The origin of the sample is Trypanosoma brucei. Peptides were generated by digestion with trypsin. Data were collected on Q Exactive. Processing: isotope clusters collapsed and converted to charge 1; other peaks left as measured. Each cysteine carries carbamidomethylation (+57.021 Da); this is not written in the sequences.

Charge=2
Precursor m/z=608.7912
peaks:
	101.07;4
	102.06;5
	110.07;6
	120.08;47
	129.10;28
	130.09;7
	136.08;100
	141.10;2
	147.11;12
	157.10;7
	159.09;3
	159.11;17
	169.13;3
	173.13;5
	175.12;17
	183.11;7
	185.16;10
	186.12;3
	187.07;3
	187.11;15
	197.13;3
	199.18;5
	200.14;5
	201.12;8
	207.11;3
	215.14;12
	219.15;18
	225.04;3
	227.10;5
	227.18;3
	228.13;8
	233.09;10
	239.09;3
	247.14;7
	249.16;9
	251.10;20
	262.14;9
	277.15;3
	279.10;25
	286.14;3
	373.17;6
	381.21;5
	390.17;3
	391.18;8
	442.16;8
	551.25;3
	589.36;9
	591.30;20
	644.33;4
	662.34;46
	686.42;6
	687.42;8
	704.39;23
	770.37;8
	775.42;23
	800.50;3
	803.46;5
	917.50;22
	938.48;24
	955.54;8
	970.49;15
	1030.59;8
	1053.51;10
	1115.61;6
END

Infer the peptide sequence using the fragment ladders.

Precursor (2+) at m/z 608.7912: neutral mass 1215.568 Da.

y series, C-terminal end first, starting from the mass of water plus a proton (19.018):
y1 147.11: +128.09 = K
y2 262.14: +115.03 = D
y3 391.18: +129.04 = E
y5 591.30: +200.12 = a gap (could be L/I + S, or T + V, in either order)
y6 662.34: +71.04 = A
y7 775.42: +113.08 = L/I
y8 938.48: +163.06 = Y
y9 1053.51: +115.03 = D
What remains between the final y ion and the whole peptide (MH+)? 163.07 = Y

From a start of one proton (1.007), the b ions read from the N-terminal end:
b2 279.10: +278.09 = a gap (could be D + Y, or F + M, or M + M(+15.99), in either order)
b3 442.16: +163.06 = Y

Together the steps give YDYLA{200.12}EDK, with each open stretch written as its mass. L = Leu or Ile.

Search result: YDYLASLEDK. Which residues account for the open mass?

200.12: SL, 200.116 by calculation
Peptide mass: 1215.566 Da (calculated).

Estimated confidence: 0.99
Ion assignments: y1 (147.11), y2 (262.14), y3 (391.18), y5 (591.30), y6 (662.34), y7 (775.42), y8 (938.48), y9 (1053.51), b2 (279.10), b3 (442.16), y1-H2O (129.10), y1-NH3 (130.09), y3-H2O (373.17), y6-H2O (644.33), a2 (251.10), SL-CO internal (173.13), SL-H2O internal (183.11), SL internal (201.12), YL-CO internal (249.16), YL internal (277.15), imm E (102.06), imm Y (136.08)